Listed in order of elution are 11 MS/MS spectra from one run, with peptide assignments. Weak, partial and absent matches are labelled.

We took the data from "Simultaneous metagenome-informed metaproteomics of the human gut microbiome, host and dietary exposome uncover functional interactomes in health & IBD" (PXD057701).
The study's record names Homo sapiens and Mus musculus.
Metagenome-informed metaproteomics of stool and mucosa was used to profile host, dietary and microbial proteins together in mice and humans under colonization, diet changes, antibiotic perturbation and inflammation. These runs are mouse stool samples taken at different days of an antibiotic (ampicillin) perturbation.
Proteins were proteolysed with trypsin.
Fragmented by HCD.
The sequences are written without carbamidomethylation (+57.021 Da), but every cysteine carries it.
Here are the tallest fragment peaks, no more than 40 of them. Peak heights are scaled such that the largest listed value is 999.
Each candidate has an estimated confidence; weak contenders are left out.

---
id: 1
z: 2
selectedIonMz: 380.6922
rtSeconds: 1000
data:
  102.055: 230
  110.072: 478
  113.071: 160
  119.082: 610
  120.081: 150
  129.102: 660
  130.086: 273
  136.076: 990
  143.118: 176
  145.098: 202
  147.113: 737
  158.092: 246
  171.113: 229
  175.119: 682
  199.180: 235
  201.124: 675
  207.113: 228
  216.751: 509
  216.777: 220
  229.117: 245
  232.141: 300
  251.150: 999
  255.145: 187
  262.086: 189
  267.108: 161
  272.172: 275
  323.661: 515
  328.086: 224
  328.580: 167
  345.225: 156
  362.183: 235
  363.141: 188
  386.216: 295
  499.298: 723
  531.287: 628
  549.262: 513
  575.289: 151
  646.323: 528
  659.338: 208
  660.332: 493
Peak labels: 158.092 -> y1-17, 175.119 -> y1, 232.141 -> y2, 262.086 -> b2, 345.225 -> y3, 499.298 -> y5
Candidates:
1. TCGPLGR	firm
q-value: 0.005

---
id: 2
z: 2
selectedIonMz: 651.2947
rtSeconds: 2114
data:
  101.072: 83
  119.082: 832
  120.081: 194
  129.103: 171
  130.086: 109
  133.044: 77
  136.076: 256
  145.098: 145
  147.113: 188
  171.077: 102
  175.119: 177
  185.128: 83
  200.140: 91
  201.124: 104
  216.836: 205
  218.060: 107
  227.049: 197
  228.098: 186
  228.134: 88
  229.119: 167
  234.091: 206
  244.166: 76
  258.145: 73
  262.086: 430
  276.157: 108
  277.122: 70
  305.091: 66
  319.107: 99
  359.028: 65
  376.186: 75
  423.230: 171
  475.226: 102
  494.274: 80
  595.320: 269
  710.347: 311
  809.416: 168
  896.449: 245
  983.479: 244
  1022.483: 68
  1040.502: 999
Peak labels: 120.081 -> F immonium, 133.044 -> C(cam) immonium, 175.119 -> y1, 218.060 -> internal CG, 234.091 -> a2, 262.086 -> b2, 305.091 -> internal CGS, 319.107 -> b3, 494.274 -> y4, 595.320 -> y5, 710.347 -> y6, 809.416 -> y7, 896.449 -> y8, 983.479 -> y9, 1022.483 -> y10-18, 1040.502 -> y10
Candidates:
1. TCGSSVDTAFTR	firm
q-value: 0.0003

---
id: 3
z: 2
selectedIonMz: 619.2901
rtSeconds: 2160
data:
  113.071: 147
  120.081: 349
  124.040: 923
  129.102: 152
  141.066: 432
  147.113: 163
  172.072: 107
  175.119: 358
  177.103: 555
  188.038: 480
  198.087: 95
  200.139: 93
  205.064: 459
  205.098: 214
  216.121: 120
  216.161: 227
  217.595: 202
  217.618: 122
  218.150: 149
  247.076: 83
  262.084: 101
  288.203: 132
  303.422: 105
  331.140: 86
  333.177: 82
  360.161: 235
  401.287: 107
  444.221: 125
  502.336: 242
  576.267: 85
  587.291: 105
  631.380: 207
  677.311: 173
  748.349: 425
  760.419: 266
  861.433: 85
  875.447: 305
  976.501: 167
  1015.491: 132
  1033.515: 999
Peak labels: 141.066 -> b2-64, 175.119 -> y1, 198.087 -> b3-64, 205.064 -> b2, 262.084 -> b3, 288.203 -> y2, 401.287 -> y3, 502.336 -> y4, 587.291 -> precursor-64^2, 631.380 -> y5, 760.419 -> y6, 875.447 -> y7, 976.501 -> y8, 1033.515 -> y9
Candidates:
1. GM(+15.99)GTDEETLIR	firm
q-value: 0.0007

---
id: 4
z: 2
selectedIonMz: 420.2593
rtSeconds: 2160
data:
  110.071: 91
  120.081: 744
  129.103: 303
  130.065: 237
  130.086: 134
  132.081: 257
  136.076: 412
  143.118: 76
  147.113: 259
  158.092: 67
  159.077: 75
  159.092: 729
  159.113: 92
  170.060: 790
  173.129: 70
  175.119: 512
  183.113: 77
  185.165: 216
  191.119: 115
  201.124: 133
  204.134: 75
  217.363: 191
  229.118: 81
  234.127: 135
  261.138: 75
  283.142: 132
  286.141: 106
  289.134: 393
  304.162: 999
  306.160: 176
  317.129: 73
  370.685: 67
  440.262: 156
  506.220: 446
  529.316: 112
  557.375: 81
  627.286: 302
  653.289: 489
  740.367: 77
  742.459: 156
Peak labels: 158.092 -> y1-17, 175.119 -> y1, 283.142 -> b3, 557.375 -> y5, 742.459 -> y7
Candidates:
1. PGQLIGVR	tentative

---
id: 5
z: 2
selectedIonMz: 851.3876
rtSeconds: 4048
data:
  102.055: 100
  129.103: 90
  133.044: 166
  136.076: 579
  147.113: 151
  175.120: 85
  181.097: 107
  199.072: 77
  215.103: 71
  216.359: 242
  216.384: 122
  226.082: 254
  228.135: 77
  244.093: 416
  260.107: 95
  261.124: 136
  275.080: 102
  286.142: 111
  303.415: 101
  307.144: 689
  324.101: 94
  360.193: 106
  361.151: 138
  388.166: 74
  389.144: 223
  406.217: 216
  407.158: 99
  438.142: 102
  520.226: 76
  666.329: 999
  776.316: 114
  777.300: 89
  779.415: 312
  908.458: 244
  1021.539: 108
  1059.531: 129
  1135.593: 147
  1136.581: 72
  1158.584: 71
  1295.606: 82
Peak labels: 102.055 -> a1, 129.103 -> y1-18, 133.044 -> C(cam) immonium, 136.076 -> Y immonium, 147.113 -> y1, 226.082 -> b2-18, 228.135 -> internal NL, 244.093 -> b2, 260.107 -> internal VC, 261.124 -> internal PY, 275.080 -> internal CN, 307.144 -> y2, 324.101 -> internal YC, 360.193 -> internal PYV, 388.166 -> internal CNL, 389.144 -> b3-18, 406.217 -> y3, 407.158 -> b3, 438.142 -> internal NYC, 520.226 -> internal PYVC, 666.329 -> y5, 777.300 -> b6-17, 779.415 -> y6, 908.458 -> y7, 1021.539 -> y8, 1135.593 -> y9, 1295.606 -> y10
Candidates:
1. ENYCNLELPYVCK	firm
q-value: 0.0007

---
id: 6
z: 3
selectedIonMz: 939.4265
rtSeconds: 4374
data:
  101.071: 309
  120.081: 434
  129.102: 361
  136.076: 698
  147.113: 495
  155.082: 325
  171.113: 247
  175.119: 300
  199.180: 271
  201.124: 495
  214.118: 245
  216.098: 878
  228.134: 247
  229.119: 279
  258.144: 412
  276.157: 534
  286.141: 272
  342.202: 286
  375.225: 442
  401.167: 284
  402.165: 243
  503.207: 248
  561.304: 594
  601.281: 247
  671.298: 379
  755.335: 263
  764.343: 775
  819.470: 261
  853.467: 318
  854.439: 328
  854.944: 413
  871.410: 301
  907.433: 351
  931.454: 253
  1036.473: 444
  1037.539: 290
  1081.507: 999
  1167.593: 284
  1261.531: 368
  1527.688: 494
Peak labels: 129.102 -> y1-18, 136.076 -> Y immonium, 147.113 -> y1, 155.082 -> internal PG, 171.113 -> internal GL, 201.124 -> internal VT, 216.098 -> b2, 229.119 -> internal LD, 258.144 -> y2-18, 276.157 -> y2, 286.141 -> internal DGL, 375.225 -> y3, 401.167 -> internal DGLD, 402.165 -> b4, 503.207 -> b5, 561.304 -> y4, 671.298 -> b7-18, 755.335 -> y13-18^2, 764.343 -> y13^2, 871.410 -> b9-18, 907.433 -> y7, 1036.473 -> y8, 1527.688 -> y13
Candidates:
1. NTADTSVTVDGLDPGSSYECSVWVEK	good
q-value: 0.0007

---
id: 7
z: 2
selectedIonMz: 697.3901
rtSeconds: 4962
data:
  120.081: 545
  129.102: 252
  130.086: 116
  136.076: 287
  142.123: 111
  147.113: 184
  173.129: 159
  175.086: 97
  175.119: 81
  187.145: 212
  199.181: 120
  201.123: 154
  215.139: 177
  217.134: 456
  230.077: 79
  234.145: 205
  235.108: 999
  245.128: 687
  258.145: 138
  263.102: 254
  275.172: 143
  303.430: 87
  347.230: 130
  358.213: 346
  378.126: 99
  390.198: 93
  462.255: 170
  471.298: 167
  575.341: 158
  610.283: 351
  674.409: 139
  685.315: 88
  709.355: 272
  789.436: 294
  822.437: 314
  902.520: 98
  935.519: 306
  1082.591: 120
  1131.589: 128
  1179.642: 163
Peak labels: 120.081 -> F immonium, 129.102 -> y1-18, 130.086 -> y1-17, 136.076 -> Y immonium, 147.113 -> y1, 187.145 -> a2, 215.139 -> b2, 258.145 -> y2-17, 275.172 -> y2, 358.213 -> internal PFI, 390.198 -> y3, 471.298 -> internal PFIL, 610.283 -> y5, 709.355 -> y6, 822.437 -> y7, 935.519 -> y8, 1082.591 -> y9, 1179.642 -> y10
Candidates:
1. LTPFILVGYDQK	firm
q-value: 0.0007

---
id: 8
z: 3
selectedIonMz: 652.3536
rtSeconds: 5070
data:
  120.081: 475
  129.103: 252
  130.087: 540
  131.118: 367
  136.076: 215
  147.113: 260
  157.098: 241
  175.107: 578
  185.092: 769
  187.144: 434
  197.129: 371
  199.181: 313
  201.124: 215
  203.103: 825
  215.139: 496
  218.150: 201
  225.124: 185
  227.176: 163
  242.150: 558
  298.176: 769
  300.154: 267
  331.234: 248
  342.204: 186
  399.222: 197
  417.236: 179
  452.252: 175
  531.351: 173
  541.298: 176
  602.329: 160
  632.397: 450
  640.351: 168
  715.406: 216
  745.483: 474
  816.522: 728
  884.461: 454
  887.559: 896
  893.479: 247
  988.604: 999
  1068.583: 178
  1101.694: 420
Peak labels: 120.081 -> F immonium, 129.103 -> y1-18, 130.087 -> y1-17, 147.113 -> y1, 225.124 -> b2-17, 242.150 -> b2, 884.461 -> y7, 1068.583 -> y9
Candidates:
1. LQVNGEFVALPFHLDQK	good
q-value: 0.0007
Probably mixed in: TTLTAAITTVLAK (2+, m/z 652.40): 203.103 -> b2, 218.150 -> y2, 331.234 -> y3, 417.236 -> b4, 531.351 -> y5, 632.397 -> y6, 745.483 -> y7, 816.522 -> y8, 887.559 -> y9, 988.604 -> y10, 1101.694 -> y11

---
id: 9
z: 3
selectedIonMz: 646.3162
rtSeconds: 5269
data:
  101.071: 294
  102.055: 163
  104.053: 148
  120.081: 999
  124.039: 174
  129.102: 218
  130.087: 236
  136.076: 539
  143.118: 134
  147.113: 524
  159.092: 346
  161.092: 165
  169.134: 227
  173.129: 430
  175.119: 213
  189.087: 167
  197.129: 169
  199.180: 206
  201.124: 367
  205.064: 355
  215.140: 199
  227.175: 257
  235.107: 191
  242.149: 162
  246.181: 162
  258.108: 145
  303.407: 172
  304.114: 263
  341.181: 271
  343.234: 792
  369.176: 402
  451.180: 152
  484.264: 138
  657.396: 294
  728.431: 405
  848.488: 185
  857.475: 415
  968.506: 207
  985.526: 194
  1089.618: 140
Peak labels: 101.071 -> Q immonium, 102.055 -> E immonium, 120.081 -> F immonium, 129.102 -> y1-18, 130.087 -> y1-17, 147.113 -> y1, 159.092 -> W immonium, 161.092 -> a2, 169.134 -> internal PV-28, 173.129 -> internal SL-28, 189.087 -> b2, 197.129 -> internal PV, 201.124 -> internal SL, 242.149 -> internal LQ, 246.181 -> y2, 258.108 -> internal QE, 304.114 -> b3, 343.234 -> y3, 451.180 -> b4, 484.264 -> y9-18^2, 657.396 -> y6, 728.431 -> y7, 857.475 -> y8, 968.506 -> y9-17, 985.526 -> y9
Candidates:
1. TSDFWDSLQEASNLPVK	firm
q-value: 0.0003

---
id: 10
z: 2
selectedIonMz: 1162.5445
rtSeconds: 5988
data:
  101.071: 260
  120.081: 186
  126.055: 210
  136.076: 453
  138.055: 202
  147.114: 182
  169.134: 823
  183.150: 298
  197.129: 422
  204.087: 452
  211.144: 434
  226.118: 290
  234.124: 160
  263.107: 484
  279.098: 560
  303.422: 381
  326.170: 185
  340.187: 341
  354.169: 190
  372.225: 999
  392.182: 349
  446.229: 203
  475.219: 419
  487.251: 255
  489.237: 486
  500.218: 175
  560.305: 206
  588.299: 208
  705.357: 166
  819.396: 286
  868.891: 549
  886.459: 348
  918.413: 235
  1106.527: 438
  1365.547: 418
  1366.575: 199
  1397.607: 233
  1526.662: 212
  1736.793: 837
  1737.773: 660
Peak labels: 101.071 -> Q immonium, 120.081 -> F immonium, 136.076 -> Y immonium, 147.114 -> y1, 169.134 -> internal PV-28, 183.150 -> internal LP-28, 197.129 -> internal PV, 211.144 -> internal LP, 226.118 -> internal PQ, 279.098 -> b2, 326.170 -> internal DLP, 340.187 -> internal PLE, 372.225 -> y3, 392.182 -> b3, 487.251 -> y4, 489.237 -> b4, 500.218 -> internal PLEC, 560.305 -> a5, 588.299 -> b5, 705.357 -> y6, 819.396 -> y7, 868.891 -> y15^2, 918.413 -> y16^2, 1106.527 -> y10, 1397.607 -> y12, 1526.662 -> y13, 1736.793 -> y15
Candidates:
1. YDLPVPLECMGMVNAFDPQK	firm
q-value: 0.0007

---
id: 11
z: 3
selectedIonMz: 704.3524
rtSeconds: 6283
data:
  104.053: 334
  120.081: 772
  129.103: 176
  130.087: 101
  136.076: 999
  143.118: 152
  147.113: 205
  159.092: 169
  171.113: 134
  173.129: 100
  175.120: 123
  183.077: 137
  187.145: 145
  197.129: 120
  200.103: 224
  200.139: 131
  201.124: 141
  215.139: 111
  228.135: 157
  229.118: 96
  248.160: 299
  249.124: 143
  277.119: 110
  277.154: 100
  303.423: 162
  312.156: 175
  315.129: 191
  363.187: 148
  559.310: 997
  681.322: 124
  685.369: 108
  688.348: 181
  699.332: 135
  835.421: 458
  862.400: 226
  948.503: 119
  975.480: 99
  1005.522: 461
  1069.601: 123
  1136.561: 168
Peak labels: 104.053 -> M immonium, 120.081 -> F immonium, 129.103 -> y1-18, 130.087 -> y1-17, 136.076 -> Y immonium, 143.118 -> internal GL-28, 147.113 -> y1, 171.113 -> internal GL, 173.129 -> internal VT-28, 183.077 -> b2-17, 197.129 -> internal PV, 200.103 -> b2, 201.124 -> internal VT, 248.160 -> y2, 249.124 -> internal FE-28, 277.119 -> internal FE, 277.154 -> internal YL, 312.156 -> internal PVD, 315.129 -> b3, 363.187 -> y3, 559.310 -> y5, 681.322 -> b7-18, 688.348 -> y6, 699.332 -> b7, 835.421 -> y7, 862.400 -> b8, 948.503 -> y8, 975.480 -> b9, 1005.522 -> y9, 1136.561 -> y10
Candidates:
1. AQDPSVTYLMGLFEPVDTK	firm
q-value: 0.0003